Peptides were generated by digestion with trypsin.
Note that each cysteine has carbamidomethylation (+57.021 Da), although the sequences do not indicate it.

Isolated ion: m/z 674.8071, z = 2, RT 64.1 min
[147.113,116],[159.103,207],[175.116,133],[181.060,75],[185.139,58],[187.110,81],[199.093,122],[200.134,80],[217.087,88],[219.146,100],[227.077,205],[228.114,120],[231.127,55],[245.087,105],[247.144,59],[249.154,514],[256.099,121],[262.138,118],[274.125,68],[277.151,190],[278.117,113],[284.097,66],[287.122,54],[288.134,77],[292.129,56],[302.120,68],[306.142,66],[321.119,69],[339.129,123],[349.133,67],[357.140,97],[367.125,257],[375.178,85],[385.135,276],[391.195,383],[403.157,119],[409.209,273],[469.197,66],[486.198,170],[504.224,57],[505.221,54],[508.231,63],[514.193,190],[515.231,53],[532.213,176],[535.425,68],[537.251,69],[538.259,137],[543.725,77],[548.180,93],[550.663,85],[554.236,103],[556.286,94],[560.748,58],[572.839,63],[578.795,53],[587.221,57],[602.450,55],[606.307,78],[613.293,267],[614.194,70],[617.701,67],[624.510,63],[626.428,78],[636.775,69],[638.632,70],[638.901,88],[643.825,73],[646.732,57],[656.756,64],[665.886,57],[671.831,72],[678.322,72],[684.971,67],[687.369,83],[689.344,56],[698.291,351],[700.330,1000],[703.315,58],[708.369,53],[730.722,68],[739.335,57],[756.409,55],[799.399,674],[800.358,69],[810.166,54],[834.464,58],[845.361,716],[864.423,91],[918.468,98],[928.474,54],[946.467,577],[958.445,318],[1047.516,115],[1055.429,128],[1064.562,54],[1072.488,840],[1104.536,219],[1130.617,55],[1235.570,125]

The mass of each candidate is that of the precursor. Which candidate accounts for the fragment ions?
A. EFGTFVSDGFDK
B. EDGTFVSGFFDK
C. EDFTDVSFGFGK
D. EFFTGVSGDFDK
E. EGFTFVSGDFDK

B = EDGTFVSGFFDK. Number of matched b and y ions: 5 for A, 9 for B, 2 for C, 4 for D and 4 for E.

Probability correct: 0.99
Fragment assignments: 147.11: y(1)+; 262.14: y(2)+; 288.13: int(GTF-H2O); 292.13: int(SGF); 306.14: int(GTF); 385.14: b(4)-H2O+; 391.20: y(3)-H2O+; 409.21: y(3)+; 613.29: y(5)+; 700.33: y(6)+; 799.40: y(7)+; 946.47: y(8)+; 1047.52: y(9)+; 1104.54: y(10)+
Probable co-eluting peptide: LYNLFCESFR, charge 2, m/z 674.82; its peaks: 538.26: y(4)+; 698.29: y(5)+; 845.36: y(6)+; 958.45: y(7)+; 1072.49: y(8)+